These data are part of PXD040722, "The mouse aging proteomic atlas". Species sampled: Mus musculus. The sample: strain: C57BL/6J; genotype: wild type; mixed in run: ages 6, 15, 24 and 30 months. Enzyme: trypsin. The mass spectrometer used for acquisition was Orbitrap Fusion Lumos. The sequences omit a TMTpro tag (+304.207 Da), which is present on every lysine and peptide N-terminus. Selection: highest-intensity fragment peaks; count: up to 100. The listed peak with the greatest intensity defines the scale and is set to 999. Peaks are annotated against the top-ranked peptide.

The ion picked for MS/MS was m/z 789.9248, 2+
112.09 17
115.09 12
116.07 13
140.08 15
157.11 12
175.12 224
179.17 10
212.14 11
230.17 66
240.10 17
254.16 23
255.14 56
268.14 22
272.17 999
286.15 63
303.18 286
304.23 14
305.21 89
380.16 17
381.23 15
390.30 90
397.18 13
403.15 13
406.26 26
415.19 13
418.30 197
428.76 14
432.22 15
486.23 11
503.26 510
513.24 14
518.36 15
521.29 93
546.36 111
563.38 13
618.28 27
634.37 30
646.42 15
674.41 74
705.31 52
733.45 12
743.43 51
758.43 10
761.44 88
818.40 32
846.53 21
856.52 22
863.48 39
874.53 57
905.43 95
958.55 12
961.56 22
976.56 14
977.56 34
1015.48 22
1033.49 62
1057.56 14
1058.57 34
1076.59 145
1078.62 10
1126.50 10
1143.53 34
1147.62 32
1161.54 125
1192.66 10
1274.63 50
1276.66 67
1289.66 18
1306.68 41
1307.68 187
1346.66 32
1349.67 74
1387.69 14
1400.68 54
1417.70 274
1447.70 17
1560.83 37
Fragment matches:
175.12  y1
303.18  y2
432.22  y3
503.26  y4
618.28  y5
705.31  y6
818.40  y7
905.43  y8
1033.49  y9
1161.54  y10
418.30  b1
546.36  b2
674.41  b3
761.44  b4
874.53  b5
961.56  b6
1076.59  b7
1147.62  b8
1276.66  b9
157.11  y1-H2O
286.15  y2-NH3
415.19  y3-NH3
486.23  y4-NH3
1015.48  y9-H2O
1143.53  y10-H2O
743.43  b4-H2O
856.52  b5-H2O
1387.69  b10-NH3
390.30  a1
518.36  a2
646.42  a3
733.45  a4
846.53  a5
403.15  int SDAE
112.09  Imm-R-NH3
305.21  intact tag
Leading candidate: LQQSISDAEQR - high, 99%
Modifications: only the fixed ones
Chemical formula: C59[13C]7H112N18[15N]2O24
Calculated mass: 1577.8334 Da
Intensity explained: 53%
Bond coverage: 10 of 10
Protein: Keratin, type II cytoskeletal 1 (KRT1, P04264)
Taxon: Homo sapiens
Precursor neutral mass: 1577.835 Da
Stretches of unproven order: none